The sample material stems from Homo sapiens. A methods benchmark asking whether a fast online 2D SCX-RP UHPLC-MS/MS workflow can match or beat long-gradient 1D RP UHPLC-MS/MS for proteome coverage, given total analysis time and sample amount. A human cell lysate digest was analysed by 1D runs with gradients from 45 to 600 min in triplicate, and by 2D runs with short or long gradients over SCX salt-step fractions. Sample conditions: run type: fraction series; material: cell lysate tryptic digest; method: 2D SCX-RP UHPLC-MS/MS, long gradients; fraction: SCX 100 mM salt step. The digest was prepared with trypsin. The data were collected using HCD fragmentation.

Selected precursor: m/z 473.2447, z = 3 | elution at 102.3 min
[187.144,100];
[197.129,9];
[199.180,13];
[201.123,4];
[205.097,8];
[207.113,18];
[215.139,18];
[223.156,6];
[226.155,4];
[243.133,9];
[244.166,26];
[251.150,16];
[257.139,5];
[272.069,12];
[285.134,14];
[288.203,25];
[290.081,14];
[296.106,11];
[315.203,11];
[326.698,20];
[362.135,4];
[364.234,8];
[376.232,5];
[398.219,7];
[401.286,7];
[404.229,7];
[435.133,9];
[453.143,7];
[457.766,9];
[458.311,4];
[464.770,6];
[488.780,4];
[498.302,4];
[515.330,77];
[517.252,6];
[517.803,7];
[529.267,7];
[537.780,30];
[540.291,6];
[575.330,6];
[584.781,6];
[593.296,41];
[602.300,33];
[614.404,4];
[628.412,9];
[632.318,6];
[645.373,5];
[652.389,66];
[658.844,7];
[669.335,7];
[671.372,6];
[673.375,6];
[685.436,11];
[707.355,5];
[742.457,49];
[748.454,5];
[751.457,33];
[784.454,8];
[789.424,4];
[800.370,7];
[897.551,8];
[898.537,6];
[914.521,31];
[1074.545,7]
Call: TLEC(+57.02)YVHNLLR
Confidence in the match: moderate, 75%
Alternative assignments: TIEC(+57.02)YVHNLLR [very low, 15%]
These differ only by I and L, which have the same mass.
Measured neutral mass: 1416.712 Da
Fragment annotation for the leading candidate: 187.144 is a2 | 197.129 is b2-H2O | 215.139 is b2 | 243.133 is internal LE | 272.069 is internal EC(+57.02)-H2O | 288.203 is y2 | 290.081 is internal EC(+57.02) | 326.698 is y5++ | 376.232 is y6++ | 401.286 is y3 | 435.133 is internal EC(+57.02)Y-H2O | 453.143 is internal EC(+57.02)Y | 457.766 is y7++ | 498.302 is y4-NH3 | 515.330 is y4 | 529.267 is y8-NH3++ | 537.780 is y8++ | 593.296 is y9-H2O++ | 602.300 is y9++ | 652.389 is y5 | 658.844 is y10++ | 751.457 is y6 | 914.521 is y7 | 1074.545 is y8